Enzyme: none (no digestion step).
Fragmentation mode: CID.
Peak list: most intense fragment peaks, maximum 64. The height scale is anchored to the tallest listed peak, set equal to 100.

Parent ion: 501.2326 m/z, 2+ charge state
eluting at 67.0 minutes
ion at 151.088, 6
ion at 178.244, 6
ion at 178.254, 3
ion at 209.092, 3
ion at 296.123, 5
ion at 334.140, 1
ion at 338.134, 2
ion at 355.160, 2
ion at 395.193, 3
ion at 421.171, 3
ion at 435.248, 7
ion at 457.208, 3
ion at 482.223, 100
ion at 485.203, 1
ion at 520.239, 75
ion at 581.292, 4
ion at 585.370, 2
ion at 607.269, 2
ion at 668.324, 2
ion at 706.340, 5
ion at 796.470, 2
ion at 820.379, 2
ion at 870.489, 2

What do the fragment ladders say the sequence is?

For the precursor at m/z 501.2326 in charge state 2+, the neutral mass is 1000.451 Da.

The y series goes from the C-terminus, and its starting value is water plus a proton (19.018):
y2 296.123: +277.105 = a mass that would fit N + Y
y3 395.193: +99.070 = V
y4 482.223: +87.030 = S
y5 581.292: +99.069 = V
y6 668.324: +87.032 = S
MH+ - last y ion: 333.13 = a mass that would fit F + W, or M(+15.99) + W

For the b series, read from the N-terminus and start from a proton (1.007):
b ion 334.140: +333.133 = a mass that would fit F + W, or M(+15.99) + W
b ion 421.171: +87.031 = S
b ion 520.239: +99.068 = V
b ion 607.269: +87.030 = S
b ion 706.340: +99.071 = V
b ion 820.379: +114.039 = N
From the last b ion to the whole peptide (MH+, less water): 163.07 = Y

Putting the steps together: (333.133 Da)SVSVNY. This is not a full sequence.

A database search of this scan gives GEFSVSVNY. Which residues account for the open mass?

Gap 333.133 -> GEF (333.132)
Whole peptide: calculated 1000.450 Da, measured 1000.451.

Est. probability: 99%
Peak labels:
- y2, 296.123
- b3, 334.140
- y3, 395.193
- b4, 421.171
- y4, 482.223
- b5, 520.239
- y5, 581.292
- b6, 607.269
- y6, 668.324
- b7, 706.340
- b8, 820.379